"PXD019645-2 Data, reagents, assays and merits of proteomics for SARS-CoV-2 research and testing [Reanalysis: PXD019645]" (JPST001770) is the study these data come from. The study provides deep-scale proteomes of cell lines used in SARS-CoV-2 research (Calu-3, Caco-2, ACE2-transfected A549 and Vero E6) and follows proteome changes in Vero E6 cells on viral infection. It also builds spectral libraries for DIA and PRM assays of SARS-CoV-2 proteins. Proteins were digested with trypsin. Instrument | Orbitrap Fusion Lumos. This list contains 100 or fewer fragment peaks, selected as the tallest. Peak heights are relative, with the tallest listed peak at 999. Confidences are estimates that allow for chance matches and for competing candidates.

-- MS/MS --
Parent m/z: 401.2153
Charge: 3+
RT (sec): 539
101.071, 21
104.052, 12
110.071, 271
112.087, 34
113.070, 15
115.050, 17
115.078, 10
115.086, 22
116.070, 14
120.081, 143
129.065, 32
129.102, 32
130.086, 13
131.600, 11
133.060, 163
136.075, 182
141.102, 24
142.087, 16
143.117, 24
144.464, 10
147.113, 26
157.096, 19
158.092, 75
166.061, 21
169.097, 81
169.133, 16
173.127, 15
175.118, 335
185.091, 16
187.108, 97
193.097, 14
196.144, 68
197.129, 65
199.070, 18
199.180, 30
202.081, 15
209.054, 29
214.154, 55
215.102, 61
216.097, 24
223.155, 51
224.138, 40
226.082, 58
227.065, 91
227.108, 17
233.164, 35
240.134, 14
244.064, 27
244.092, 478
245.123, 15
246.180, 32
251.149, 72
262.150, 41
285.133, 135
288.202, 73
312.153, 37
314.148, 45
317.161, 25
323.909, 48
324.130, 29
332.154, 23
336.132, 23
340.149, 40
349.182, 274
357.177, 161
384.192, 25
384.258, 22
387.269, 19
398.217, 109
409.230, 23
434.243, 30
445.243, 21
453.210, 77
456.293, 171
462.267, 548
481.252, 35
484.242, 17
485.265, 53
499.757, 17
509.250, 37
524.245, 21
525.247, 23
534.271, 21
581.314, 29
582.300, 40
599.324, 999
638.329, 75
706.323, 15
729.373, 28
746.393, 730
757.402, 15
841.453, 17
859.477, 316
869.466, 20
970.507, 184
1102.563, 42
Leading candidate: VDQLFHLSSR (high, 99%)
Mods: none; Molecular formula: C53H84N16O16; Calculated mass: 1200.6251 Da; Precursor error: -0.9 ppm; Backbone bonds with an ion: 9 of 9; Measured neutral mass: 1200.624 Da
Annotation:
| m/z | ion |
|---|---|
| 101.071 | Imm-Q |
| 110.071 | Imm-H |
| 112.087 | Imm-R-NH3 |
| 120.081 | Imm-F |
| 158.092 | y1-NH3 |
| 175.118 | y1 |
| 187.108 | a2 |
| 215.102 | b2 |
| 216.097 | internal-DQ-CO |
| 223.155 | internal-HL-CO |
| 244.092 | internal-DQ |
| 245.123 | y2-NH3 |
| 251.149 | internal-HL |
| 262.150 | y2 |
| 285.133 | internal-FH |
| 332.154 | y3-NH3 |
| 349.182 | y3 |
| 357.177 | internal-DQL |
| 398.217 | internal-LFH |
| 445.243 | y4-NH3 |
| 462.267 | y4 |
| 485.265 | y8-H2O²⁺ |
| 581.314 | y5-H2O |
| 582.300 | y5-NH3 |
| 599.324 | y5 |
| 729.373 | y6-NH3 |
| 746.393 | y6 |
| 859.477 | y7 |
| 970.507 | y8-NH3 |
| 1102.563 | y9 |